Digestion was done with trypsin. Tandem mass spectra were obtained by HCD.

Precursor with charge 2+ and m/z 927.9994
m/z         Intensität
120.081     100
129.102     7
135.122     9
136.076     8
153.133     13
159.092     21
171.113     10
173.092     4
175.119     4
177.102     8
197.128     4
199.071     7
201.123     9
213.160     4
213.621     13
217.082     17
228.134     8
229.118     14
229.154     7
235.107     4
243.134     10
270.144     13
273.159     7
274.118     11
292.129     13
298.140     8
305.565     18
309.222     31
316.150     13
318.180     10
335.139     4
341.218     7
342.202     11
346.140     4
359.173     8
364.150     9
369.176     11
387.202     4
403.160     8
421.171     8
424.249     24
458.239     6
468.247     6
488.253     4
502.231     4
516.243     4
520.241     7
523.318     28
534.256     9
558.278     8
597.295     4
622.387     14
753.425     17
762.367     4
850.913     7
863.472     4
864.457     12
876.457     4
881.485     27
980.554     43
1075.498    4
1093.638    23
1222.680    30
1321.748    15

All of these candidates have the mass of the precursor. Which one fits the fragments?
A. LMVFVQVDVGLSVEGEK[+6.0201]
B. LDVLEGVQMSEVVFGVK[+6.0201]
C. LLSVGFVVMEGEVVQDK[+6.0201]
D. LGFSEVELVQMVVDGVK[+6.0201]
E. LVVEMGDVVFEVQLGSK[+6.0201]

The answer is D. Totals of matched b and y ions: 2 for A, 3 for B, 1 for C, 15 for D and 2 for E.

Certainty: near certain
Fragment matches: y1 (153.133) | y3 (309.222) | y4 (424.249) | y5 (523.318) | y6 (622.387) | y7 (753.425) | y8 (881.485) | y9 (980.554) | y10 (1093.638) | y11 (1222.680) | y12 (1321.748) | b2 (171.113) | b3 (318.180) | b5 (534.256) | b7 (762.367) | y1-H2O (135.122) | y8-H2O (863.472) | y8-NH3 (864.457) | b4-H2O (387.202) | b5-H2O (516.243) | SE-H2O internal (199.071) | EV-CO internal (201.123) | LV internal (213.160) | SE internal (217.082) | VQ internal (228.134) | EV internal (229.118) | FS internal (235.107) | EL internal (243.134) | GFS-H2O internal (274.118) | GFS internal (292.129) | SEV-H2O internal (298.140) | SEV internal (316.150) | LVQ internal (341.218) | VEL internal (342.202) | FSE-H2O internal (346.140) | VQM internal (359.173) | FSE internal (364.150) | GFSE internal (421.171) | F immonium (120.081)